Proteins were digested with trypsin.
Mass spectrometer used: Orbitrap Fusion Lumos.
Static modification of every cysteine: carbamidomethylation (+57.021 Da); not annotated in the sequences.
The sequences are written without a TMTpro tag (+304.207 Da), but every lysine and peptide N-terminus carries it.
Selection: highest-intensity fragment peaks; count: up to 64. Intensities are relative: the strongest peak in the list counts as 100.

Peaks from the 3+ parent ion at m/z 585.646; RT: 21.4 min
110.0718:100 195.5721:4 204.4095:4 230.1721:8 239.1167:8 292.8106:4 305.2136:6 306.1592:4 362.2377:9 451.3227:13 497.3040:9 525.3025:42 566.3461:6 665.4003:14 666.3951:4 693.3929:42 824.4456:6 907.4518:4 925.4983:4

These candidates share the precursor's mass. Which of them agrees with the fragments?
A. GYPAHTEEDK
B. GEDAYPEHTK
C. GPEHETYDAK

A

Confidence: 99%
Ion assignments: y1 (451.3227), y2 (566.3461), b1 (362.2377), b2 (525.3025), b4 (693.3929), a2 (497.3040), a4 (665.4003), int HT (239.1167), int PAH (306.1592), immonium H (110.0718), whole tag (305.2136)